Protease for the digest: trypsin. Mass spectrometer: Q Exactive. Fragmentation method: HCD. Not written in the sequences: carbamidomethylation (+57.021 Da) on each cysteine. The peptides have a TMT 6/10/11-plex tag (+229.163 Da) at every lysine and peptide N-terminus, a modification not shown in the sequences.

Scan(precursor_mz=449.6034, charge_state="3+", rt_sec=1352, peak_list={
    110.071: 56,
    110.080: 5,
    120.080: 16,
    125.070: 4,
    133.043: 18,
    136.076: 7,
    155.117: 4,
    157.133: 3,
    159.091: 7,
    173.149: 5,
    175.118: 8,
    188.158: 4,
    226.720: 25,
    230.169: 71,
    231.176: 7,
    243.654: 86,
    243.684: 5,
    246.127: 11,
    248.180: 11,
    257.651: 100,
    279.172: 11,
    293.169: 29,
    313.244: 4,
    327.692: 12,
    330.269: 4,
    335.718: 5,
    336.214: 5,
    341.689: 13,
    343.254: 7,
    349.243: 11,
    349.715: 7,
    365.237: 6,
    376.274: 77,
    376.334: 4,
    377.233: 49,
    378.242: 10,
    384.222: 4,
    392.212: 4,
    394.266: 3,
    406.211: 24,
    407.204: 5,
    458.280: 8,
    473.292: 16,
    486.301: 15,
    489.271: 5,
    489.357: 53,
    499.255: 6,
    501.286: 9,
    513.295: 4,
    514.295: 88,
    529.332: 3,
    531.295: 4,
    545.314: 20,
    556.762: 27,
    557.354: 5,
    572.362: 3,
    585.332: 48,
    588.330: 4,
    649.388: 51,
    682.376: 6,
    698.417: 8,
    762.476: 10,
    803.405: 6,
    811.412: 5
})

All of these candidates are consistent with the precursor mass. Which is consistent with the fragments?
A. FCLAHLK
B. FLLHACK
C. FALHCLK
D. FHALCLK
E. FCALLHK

Option D: FHALCLK. Matched b and y ions: 4 for A, 2 for B, 6 for C, 11 for D and 2 for E.

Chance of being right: 99%
Assignments:
* 376.274 = y1 +K
* 489.357 = y2 +L
* 649.388 = y3 +C
* 762.476 = y4 +L
* 377.233 = b1 +F
* 514.295 = b2 +H
* 257.651 = b2^2
* 585.332 = b3 +A
* 293.169 = b3^2
* 698.417 = b4 +L
* 349.715 = b4^2
* 349.243 = a1
* 486.301 = a2
* 110.071 = Imm-H
* 120.080 = Imm-F
* 133.043 = Imm-C(cam)
* 230.169 = tag ion
* 231.176 = tag ion 13C
* 378.242 = b1 13C